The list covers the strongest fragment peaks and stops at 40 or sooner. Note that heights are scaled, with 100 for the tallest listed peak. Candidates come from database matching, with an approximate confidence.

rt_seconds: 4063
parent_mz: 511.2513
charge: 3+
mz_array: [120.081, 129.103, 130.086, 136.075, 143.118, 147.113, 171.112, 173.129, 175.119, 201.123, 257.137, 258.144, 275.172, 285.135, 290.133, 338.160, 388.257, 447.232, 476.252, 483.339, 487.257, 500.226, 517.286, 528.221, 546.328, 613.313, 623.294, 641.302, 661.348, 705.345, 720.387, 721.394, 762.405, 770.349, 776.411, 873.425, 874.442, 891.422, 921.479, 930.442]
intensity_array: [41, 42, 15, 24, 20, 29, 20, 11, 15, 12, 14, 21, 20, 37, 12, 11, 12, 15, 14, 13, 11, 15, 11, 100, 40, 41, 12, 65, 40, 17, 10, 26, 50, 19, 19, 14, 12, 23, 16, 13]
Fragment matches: y1 +K = 147.113; y2 +Q = 275.172; y3 +L = 388.257; y5 +GT = 546.328; y6 +D = 661.348; y7 +T = 762.405; b2 +HF = 285.135; b5 +ADG = 528.221; b6 +L = 641.302; b7 +E = 770.349; y1-H2O = 129.103; y1-NH3 = 130.086; y2-NH3 = 258.144; y8-H2O = 873.425; b3-H2O = 338.160; b6-H2O = 623.294; a2 = 257.137; a5 = 500.226; a6 = 613.313; internal GL-CO = 143.118; internal GL = 171.112; Imm-F = 120.081
Putative peptide: HFADGLETDGTLQK [0.99]
Chemical formula: C66H102N18O24; Calculated monoisotopic mass: 1530.7314 Da; Explained intensity: 71%; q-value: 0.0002; Protein match: Kinetochore-associated protein DSN1 homolog (DSN1, Q9H410); Protein positions: 177-190

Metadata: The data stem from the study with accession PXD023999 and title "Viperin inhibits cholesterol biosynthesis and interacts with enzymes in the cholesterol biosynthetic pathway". Sample from Homo sapiens. Recorded for this sample: strain: HEK293T; material: cells; genotype: 3x-FLAG-viperin overexpression; treatment: anti-FLAG pull-down; extract: anti-FLAG immunoprecipitation. The enzyme used for digestion was trypsin. Spectra were recorded on Orbitrap Fusion using HCD fragmentation.